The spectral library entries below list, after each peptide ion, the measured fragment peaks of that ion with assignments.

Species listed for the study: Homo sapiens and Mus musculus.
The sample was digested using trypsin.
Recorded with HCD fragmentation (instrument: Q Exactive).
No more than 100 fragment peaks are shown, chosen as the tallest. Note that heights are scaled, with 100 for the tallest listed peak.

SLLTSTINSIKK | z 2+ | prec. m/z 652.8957
95.061 : 8
101.072 : 2
102.056 : 6
107.061 : 2
110.072 : 7
111.056 : 4
116.071 : 2
120.081 : 5
124.087 : 2
125.071 : 5
129.103 : 26 [y1-H2O]
130.087 : 7 [y1-NH3]
136.076 : 9
136.087 : 3
142.123 : 4
143.118 : 20
147.113 : 14 [y1]
148.087 : 4
152.082 : 2
155.082 : 2
159.092 : 2
166.098 : 2
169.134 : 7
171.113 : 14
173.129 : 100 [a2]
175.119 : 9
178.097 : 2
183.113 : 2 [b2-H2O]
187.145 : 12 [int LT-CO]
197.129 : 11 [int LT-H2O]
199.108 : 2
199.181 : 5 [int LL-CO]
201.124 : 100 [b2]
215.140 : 22 [int LT]
219.098 : 5
227.103 : 2
227.176 : 2 [int LL]
242.150 : 4
244.165 : 6
245.114 : 13
257.198 : 2 [y2-H2O]
269.186 : 4
275.208 : 11 [y2]
284.160 : 4
296.199 : 2 [b3-H2O]
310.213 : 9
314.208 : 19 [b3]
331.170 : 7
345.168 : 6
371.193 : 2
385.211 : 2
397.244 : 4 [b4-H2O]
401.710 : 9
415.257 : 9 [b4]
445.771 : 7 [y8 2+]
455.216 : 2
458.252 : 4
465.211 : 2
475.326 : 5 [y4]
493.203 : 10
496.295 : 12 [y9 2+]
499.772 : 3
534.825 : 2
540.256 : 2
540.939 : 2
543.831 : 8 [y10-H2O 2+]
552.832 : 21 [y10 2+]
567.307 : 6
568.344 : 4
589.369 : 13 [y5]
596.292 : 2
613.931 : 4
616.307 : 2
630.848 : 2
634.325 : 6
635.343 : 12
643.811 : 5
643.901 : 2
644.401 : 3
661.326 : 4
689.327 : 6
699.372 : 2
702.454 : 9 [y6]
717.367 : 2
802.412 : 9
803.518 : 15
804.495 : 5
805.378 : 2
869.463 : 2
890.534 : 52 [y8]
903.436 : 2
915.499 : 7
916.491 : 2
934.461 : 2
973.549 : 5
991.581 : 73 [y9]
1001.558 : 2
1086.641 : 5
1104.666 : 34 [y10]
1133.572 : 2
Reliability: 0.99

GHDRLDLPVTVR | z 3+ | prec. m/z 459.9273
95.061 : 11
98.061 : 4
101.072 : 3
102.056 : 9
110.072 : 22 [H immonium]
111.056 : 2
112.088 : 3 [R-NH3 immonium]
112.113 : 3
115.087 : 2
116.071 : 15
120.081 : 26
122.072 : 7
125.072 : 3
129.103 : 34
130.087 : 10
133.065 : 6
133.086 : 3
136.076 : 9
141.067 : 3
143.118 : 3
147.113 : 17
149.046 : 3
150.067 : 3
155.082 : 3
157.098 : 3
159.113 : 8
167.056 : 10
167.094 : 15 [a2]
169.062 : 3
169.134 : 19 [int PV-CO]
171.114 : 6
173.129 : 18 [int VT-CO]
175.087 : 3
175.120 : 41 [y1]
178.062 : 14
183.113 : 3 [int VT-H2O]
185.093 : 8
185.129 : 2
187.109 : 3
187.144 : 10
195.090 : 23 [b2]
197.129 : 10 [int PV]
200.140 : 2
201.125 : 14 [int VT]
203.103 : 6
213.087 : 15
215.139 : 6
218.150 : 2
219.150 : 15
225.044 : 13
231.098 : 10
233.612 : 3 [b4 2+]
239.096 : 13
240.134 : 3
243.135 : 3
244.167 : 6
257.162 : 3 [y2-NH3]
258.145 : 3
270.156 : 3
274.187 : 3 [y2]
276.156 : 9
286.182 : 29 [y5 2+]
290.153 : 3 [b5 2+]
295.103 : 2
299.062 : 6
319.157 : 14
330.148 : 17
338.662 : 3 [b6-H2O 2+]
347.668 : 100 [b6 2+]
358.210 : 6 [y3-NH3]
364.693 : 3
375.236 : 45 [y3]
386.703 : 2
390.210 : 14
396.198 : 3
404.213 : 18 [b7 2+]
429.248 : 14
440.918 : 8 [y11 3+]
442.244 : 7
448.245 : 7
450.742 : 3
452.734 : 11 [b8 2+]
466.219 : 3 [b4]
474.305 : 38 [y4]
500.248 : 15 [int DRLD]
534.833 : 7 [y9 2+]
571.358 : 80 [y5]
574.318 : 3
589.332 : 33
592.346 : 27 [y10 2+]
622.348 : 3
671.377 : 7
684.444 : 14 [y6]
688.399 : 23
694.211 : 3
694.328 : 63 [b6]
705.378 : 6
775.432 : 9
779.418 : 6 [a7]
807.413 : 25 [b7]
Reliability: 0.99

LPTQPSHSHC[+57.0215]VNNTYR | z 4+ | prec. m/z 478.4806
133.044 : 20 [C(cam) immonium]
136.076 : 21 [Y immonium]
136.087 : 8
147.113 : 8
148.087 : 9
154.087 : 19
158.093 : 9 [y1-NH3]
171.113 : 52 [int PT-CO]
172.098 : 13
175.119 : 47 [y1]
181.097 : 22 [int PT-H2O]
183.150 : 16 [a2]
195.076 : 17
197.129 : 8
199.109 : 25 [int PT]
206.093 : 8
211.145 : 11 [b2]
212.103 : 12 [int TQ-H2O]
225.098 : 25 [int SH]
230.114 : 32 [int TQ]
232.113 : 12
262.152 : 10
309.156 : 44 [int PTQ-H2O]
321.157 : 11 [y2-NH3]
327.168 : 20 [int PTQ]
335.484 : 13
338.183 : 56 [y2]
344.816 : 8
368.507 : 19
373.179 : 10
413.699 : 9
415.855 : 9
422.712 : 11
433.186 : 7
436.705 : 15
437.201 : 8
439.233 : 37 [y3]
441.697 : 8
441.949 : 8
445.215 : 7
445.951 : 9
446.204 : 13
471.216 : 17
472.896 : 8
502.722 : 15
516.719 : 19
518.249 : 13
519.235 : 12
522.236 : 8
528.233 : 17
532.243 : 12 [y8 2+]
535.265 : 8 [y4-H2O]
536.248 : 12 [y4-NH3]
546.242 : 13 [int PSHSH]
552.252 : 9
553.275 : 51 [y4]
559.267 : 9
563.246 : 14
566.256 : 7
573.264 : 8 [b10 2+]
575.759 : 11 [y9 2+]
594.270 : 7
599.946 : 9 [y15 3+]
623.279 : 13
633.266 : 10
635.283 : 11 [y10-H2O 2+]
635.782 : 14 [y10-H2O 2+ 13C]
644.284 : 18 [y10 2+]
649.307 : 7 [y5-H2O]
650.290 : 27 [y5-NH3]
667.316 : 70 [y5]
678.282 : 27
678.801 : 8 [y11-H2O 2+]
680.298 : 7
687.804 : 21 [y11 2+]
706.280 : 8
718.325 : 8
718.814 : 8
719.308 : 16
727.323 : 24 [y12-H2O 2+]
727.821 : 45
736.330 : 100 [y12 2+]
749.365 : 9 [y6-NH3]
766.390 : 21 [y6]
772.343 : 10
777.351 : 12
782.845 : 12
783.345 : 18
783.834 : 18
791.352 : 16 [y13-H2O 2+]
791.849 : 45 [y13-NH3 2+]
842.376 : 9 [y14-NH3 2+]
850.884 : 17 [y14 2+]
851.383 : 19 [y14 2+ 13C]
909.394 : 13 [y7-NH3]
919.377 : 11
926.416 : 37 [y7]
1063.477 : 22 [y8]
1133.490 : 8 [y9-NH3]
1150.505 : 25 [y9]
Reliability: 0.99